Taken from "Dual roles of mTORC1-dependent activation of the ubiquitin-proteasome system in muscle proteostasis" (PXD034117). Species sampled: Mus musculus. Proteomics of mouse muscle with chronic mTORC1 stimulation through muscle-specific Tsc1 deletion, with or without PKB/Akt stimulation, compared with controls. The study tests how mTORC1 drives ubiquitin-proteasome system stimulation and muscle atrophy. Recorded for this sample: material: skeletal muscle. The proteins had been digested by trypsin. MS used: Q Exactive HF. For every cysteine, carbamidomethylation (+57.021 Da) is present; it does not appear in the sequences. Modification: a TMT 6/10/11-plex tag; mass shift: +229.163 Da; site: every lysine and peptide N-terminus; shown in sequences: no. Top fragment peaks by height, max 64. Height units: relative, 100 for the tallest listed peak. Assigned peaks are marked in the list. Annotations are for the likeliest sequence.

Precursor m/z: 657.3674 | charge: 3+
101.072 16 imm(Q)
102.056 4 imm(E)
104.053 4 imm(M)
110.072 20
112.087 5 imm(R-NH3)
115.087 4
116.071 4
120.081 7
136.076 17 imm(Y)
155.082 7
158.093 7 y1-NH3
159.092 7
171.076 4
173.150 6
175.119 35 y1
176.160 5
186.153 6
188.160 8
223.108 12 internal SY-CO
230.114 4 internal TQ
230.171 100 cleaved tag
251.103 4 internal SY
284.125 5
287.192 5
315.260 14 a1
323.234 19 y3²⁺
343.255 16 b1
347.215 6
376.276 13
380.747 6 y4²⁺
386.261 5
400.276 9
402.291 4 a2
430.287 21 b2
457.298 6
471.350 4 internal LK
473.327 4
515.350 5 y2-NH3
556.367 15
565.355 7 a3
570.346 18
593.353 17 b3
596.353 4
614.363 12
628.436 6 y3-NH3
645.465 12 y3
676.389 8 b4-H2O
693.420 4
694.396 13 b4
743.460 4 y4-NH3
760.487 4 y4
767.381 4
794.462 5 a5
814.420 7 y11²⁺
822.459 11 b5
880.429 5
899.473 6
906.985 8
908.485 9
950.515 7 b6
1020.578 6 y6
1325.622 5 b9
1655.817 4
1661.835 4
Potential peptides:
- LSYTQQMEDLKR	99%
Modified residues: only the fixed ones
Backbone bonds with an ion: 9 of 11
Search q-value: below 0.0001
Protein match: Myosin-6 (Myh6, Q02566)
Location: 1308-1319